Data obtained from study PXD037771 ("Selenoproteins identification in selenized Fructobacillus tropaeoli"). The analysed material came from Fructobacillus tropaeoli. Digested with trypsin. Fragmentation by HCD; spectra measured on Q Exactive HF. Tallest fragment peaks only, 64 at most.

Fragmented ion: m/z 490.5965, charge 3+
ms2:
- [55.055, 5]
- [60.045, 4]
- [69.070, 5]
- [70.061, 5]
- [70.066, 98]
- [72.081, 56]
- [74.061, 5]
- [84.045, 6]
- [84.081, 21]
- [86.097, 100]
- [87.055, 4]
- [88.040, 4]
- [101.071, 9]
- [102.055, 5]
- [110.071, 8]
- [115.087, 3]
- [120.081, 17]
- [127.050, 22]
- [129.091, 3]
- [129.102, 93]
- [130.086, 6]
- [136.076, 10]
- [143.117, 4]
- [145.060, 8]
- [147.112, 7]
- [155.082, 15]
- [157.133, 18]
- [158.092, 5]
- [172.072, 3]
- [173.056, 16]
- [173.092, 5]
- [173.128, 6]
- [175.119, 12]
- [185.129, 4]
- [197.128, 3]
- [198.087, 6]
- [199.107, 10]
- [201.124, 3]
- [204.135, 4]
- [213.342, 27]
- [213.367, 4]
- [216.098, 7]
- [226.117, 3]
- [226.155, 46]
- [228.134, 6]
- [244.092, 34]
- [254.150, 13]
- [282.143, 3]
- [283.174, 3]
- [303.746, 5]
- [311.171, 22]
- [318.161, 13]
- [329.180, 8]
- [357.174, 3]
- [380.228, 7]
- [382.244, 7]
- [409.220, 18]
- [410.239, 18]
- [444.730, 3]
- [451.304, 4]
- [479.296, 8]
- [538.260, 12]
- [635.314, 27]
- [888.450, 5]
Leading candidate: GDAIPKPGVPESFR
Est. probability: 99%
Explained intensity: 66%
Cleavages seen: 8 of 13
Protein's organism: Fructobacillus tropaeoli
Stretches of unproven order: G1-D2, P5-K6, P7-V9, S12-F13
Peak identities: y1 at 175.119; y3 at 409.220; y4 at 538.260; y5 at 635.314; y5 2+ at 318.161; y8 at 888.450; y8 2+ at 444.730; b2 at 173.056; b3 at 244.092; b4 at 357.174; y1-NH3 at 158.092; a2 at 145.060; a3 at 216.098; a4 at 329.180; internal-PG at 155.082; internal-AI-CO at 157.133; internal-AI at 185.129; internal-VP at 197.128; internal-PK at 226.155; internal-PGV at 254.150; internal-KPG at 283.174; internal-PKPG at 380.228; internal-KPGV at 382.244; internal-PKPGV at 479.296; imm. S at 60.045; imm. P at 70.066; imm. V at 72.081; imm. E-H2O at 84.045; imm. K-NH3 at 84.081; imm. L/I at 86.097; imm. D at 88.040; imm. E at 102.055; imm. F at 120.081